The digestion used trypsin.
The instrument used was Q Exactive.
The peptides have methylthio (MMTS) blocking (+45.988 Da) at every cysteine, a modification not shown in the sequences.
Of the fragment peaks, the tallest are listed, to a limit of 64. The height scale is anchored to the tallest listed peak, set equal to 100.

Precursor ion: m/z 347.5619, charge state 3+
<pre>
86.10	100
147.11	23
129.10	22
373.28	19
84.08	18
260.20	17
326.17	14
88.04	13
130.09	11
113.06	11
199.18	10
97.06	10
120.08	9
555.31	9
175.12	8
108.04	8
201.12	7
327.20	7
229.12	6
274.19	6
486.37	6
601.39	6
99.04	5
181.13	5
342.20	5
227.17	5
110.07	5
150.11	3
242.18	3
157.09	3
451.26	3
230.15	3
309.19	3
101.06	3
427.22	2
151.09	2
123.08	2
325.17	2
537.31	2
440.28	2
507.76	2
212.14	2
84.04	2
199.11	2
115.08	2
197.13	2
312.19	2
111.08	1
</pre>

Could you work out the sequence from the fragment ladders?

Precursor (3+) at m/z 347.5619: neutral mass 1039.664 Da.

The y-ion series, read from the C-terminus, with a start of 19.018 (water plus a proton):
y1 147.11: +128.09 = K
y2 260.20: +113.09 = L/I
y3 373.28: +113.08 = L/I
y4 486.37: +113.09 = L/I
y5 601.39: +115.02 = D
End of the y ladder to MH+: 439.28 = a gap, left open

Take a proton (1.007) as the start and read the b series from the N-terminus:
b2 230.15: +229.14 = tentatively K + T, order unknown
b3 327.20: +97.05 = P
b4 440.28: +113.08 = L/I
b5 555.31: +115.03 = D

The steps fix <gap 229.14>PLDLLLK, where a mass stands for residues that they leave open. Each L may be isoleucine.

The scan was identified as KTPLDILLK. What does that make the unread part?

KT accounts for the 229.14 gap (calc. 229.143).
The whole peptide comes to 1039.664 Da, against 1039.664 measured.

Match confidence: very strong
Fragment ions: immonium L/I at 86.10 | y_1 at 147.11 | y_1-H2O at 129.10 | y_3 at 373.28 | immonium K-NH3 at 84.08 | y_2 at 260.20 | int PLD at 326.17 | immonium D at 88.04 | y_1-NH3 at 130.09 | int IL-CO at 199.18 | b_5 at 555.31 | int LD-CO at 201.12 | b_3 at 327.20 | int LD at 229.12 | y_4 at 486.37 | y_5 at 601.39 | int LDI at 342.20 | int IL at 227.17 | y_2-H2O at 242.18 | b_2 at 230.15 | b_3-H2O at 309.19 | int TPLD at 427.22 | b_5-H2O at 537.31 | b_4 at 440.28 | b_2-H2O at 212.14 | int TP at 199.11